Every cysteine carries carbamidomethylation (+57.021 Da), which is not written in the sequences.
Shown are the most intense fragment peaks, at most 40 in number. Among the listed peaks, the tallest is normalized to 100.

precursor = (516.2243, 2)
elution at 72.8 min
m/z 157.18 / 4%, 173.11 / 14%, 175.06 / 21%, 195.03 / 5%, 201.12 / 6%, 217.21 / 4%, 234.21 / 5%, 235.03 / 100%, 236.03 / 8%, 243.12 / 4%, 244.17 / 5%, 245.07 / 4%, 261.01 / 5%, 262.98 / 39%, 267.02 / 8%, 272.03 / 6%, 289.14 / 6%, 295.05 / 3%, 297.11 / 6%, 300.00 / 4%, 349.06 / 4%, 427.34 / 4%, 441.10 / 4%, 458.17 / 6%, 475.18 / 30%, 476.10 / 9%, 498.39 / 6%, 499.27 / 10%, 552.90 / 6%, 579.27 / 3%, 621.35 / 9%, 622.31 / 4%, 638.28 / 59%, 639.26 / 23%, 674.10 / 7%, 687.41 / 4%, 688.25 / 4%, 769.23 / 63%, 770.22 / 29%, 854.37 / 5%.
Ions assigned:
m/z 175.06: y1
m/z 289.14: y2
m/z 475.18: y3
m/z 638.28: y4
m/z 769.23: y5
m/z 262.98: b2
m/z 272.03: y2-NH3
m/z 458.17: y3-NH3
m/z 235.03: a2
m/z 476.10: y3 isotope
m/z 639.26: y4 isotope
m/z 770.22: y5 isotope
Proposed peptides:
- DFMYWNR: secure
Modified residues: none | Theoretical neutral mass: 1030.4331 Da | Bonds covered: 5 of 6 | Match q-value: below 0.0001 | Protein match: Gliding motility protein (HMPREF0389_01330, D6GT92) | Protein positions: 63-69 | Protein's organism: Filifactor alocis | Neutral mass: 1030.434 Da

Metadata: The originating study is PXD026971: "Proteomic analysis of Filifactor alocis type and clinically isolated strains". The specimen is from Filifactor alocis. The proteins were cleaved with trypsin. Spectra were recorded on Orbitrap Fusion using HCD fragmentation. The fragment scans are low resolution (about ±0.5 m/z).